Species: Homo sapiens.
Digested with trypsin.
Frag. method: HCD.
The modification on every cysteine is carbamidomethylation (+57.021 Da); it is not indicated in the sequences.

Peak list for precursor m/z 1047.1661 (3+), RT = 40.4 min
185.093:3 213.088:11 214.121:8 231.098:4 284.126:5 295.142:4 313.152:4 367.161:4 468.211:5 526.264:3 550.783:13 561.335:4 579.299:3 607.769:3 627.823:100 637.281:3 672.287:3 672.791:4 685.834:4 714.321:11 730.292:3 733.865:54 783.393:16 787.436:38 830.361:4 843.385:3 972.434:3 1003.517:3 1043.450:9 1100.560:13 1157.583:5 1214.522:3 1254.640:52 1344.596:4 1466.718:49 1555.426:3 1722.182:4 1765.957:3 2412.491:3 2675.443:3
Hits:
  VNPSQSTEEATEATEVPDPGPSEPETATLR, probability 90%
Modified residues: none
Chemical formula: C130H207N35O55
Calculated monoisotopic mass: 3138.4477 Da
Explained intensity: 87%
Observed mass: 3138.476 Da
Explained peaks:
185.093 3 internal PS
213.088 11 internal PD
214.121 8 b2
231.098 4 internal TE
284.126 5 ?
295.142 4 internal PSQ-H2O
313.152 4 internal PSQ
367.161 4 internal PDPG
468.211 5 internal PGPSE
526.264 3 b5
550.783 13 y10 2+
561.335 4 y5
579.299 3 y11 2+
607.769 3 ?
627.823 100 y12 2+
637.281 3 ?
672.287 3 ?
672.791 4 ?
685.834 4 ?
714.321 11 ?
730.292 3 ?
733.865 54 y14 2+
783.393 16 y15 2+
787.436 38 y7
830.361 4 ?
843.385 3 b8
972.434 3 b9
1003.517 3 y9
1043.450 9 b10
1100.560 13 y10
1157.583 5 y11
1214.522 3 ?
1254.640 52 y12
1344.596 4 b13
1466.718 49 y14
1555.426 3 ?
1722.182 4 ?
1765.957 3 ?
2412.491 3 ?
2675.443 3 ?